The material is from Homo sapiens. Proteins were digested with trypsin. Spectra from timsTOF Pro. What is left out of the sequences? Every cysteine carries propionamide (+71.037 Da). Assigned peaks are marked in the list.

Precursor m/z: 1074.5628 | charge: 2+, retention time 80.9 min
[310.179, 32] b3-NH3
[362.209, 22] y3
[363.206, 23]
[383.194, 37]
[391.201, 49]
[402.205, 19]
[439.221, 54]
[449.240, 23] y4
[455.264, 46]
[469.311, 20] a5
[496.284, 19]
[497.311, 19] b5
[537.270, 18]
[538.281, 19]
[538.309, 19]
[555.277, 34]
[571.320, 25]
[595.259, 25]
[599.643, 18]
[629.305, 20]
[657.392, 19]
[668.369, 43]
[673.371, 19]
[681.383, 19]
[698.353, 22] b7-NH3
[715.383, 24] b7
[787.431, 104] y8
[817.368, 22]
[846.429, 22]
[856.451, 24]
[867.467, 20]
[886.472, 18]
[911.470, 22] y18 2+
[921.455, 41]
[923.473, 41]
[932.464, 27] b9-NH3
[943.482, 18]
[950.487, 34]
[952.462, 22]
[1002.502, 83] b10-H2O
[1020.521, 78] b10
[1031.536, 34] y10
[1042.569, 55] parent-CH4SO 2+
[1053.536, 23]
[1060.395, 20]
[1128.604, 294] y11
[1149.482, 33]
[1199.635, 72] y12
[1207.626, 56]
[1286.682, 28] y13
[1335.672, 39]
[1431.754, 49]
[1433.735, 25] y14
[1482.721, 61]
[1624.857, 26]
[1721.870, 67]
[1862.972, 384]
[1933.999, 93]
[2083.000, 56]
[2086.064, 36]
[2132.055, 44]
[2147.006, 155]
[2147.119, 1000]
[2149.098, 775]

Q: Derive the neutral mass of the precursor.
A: By the relation M = (m/z − 1.00728) × 2, M is 2147.111 Da.

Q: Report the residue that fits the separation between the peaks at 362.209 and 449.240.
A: Subtraction gives 87.031, which matches the residue mass of serine (S) (87.032).

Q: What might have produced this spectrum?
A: INVVAAM(+15.99)FSAPPFPAAVSSQK 0.99
Likely co-fragmented peptide: DTAPGLIM(+15.99)GAGNLGSQLVEYK/2 at m/z 1075.54, with y3 439.221, b6 555.277, y14 1482.721, y18 1862.972, y19 1933.999